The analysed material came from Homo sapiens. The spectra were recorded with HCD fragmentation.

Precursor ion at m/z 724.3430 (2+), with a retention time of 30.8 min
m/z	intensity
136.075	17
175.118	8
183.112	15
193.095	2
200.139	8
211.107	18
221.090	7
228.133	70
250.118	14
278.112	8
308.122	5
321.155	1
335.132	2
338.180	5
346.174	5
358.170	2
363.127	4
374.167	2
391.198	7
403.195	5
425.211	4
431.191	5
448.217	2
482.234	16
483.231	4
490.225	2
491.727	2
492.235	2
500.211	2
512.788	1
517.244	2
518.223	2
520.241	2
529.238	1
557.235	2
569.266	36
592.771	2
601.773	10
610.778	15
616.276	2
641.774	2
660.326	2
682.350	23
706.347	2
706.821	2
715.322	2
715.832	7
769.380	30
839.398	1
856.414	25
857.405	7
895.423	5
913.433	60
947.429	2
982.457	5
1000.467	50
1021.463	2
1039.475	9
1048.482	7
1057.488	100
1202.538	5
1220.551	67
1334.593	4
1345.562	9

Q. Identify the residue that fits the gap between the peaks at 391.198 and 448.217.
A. The residue mass of glycine (G) is 57.021, which matches the gap of 57.019.

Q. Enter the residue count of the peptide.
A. 14 residues in total.

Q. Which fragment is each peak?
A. y1 +R = 175.118 | y2 +Y = 338.180 | y3 +S = 425.211 | y4 +G = 482.234 | y5 +S = 569.266 | y6 +L = 682.350 | y7 +S = 769.380 | y8 +S = 856.414 | y9 +G = 913.433 | y10 +S = 1000.467 | y11 +G = 1057.488 | y12 +Y = 1220.551 | y12++ = 610.778 | y13 +N = 1334.593 | b2 +LN = 228.133 | b3 +Y = 391.198 | b4 +G = 448.217 | y2-NH3 = 321.155 | y9-H2O = 895.423 | y10-H2O = 982.457 | y10-H2O++ = 491.727 | y11-H2O = 1039.475 | y11-H2O++ = 520.241 | y12-H2O = 1202.538 | y12-H2O++ = 601.773 | b2-NH3 = 211.107 | b3-NH3 = 374.167 | b4-NH3 = 431.191 | b5-H2O = 517.244 | b5-NH3 = 518.223 | a2 = 200.139 | prec-NH3++ = 715.832 | internal YG-CO = 193.095 | internal YG = 221.090 | internal NY-CO = 250.118 | internal NY = 278.112 | internal YGS = 308.122 | internal NYG = 335.132 | immonium Y = 136.075

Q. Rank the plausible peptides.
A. LNYGSGSSLSGSYR
Assignment confidence: 0.99

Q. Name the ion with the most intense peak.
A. What appears at m/z 1057.488 is y11, namely the last 11 residues (GSGSSLSGSYR), charge 1+.

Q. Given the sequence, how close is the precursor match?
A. The computed m/z is 724.3442; the error is therefore -1.7 ppm.

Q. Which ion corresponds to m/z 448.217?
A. The m/z 448.217 peak is b4, meaning the first 4 residues (LNYG), charge 1+.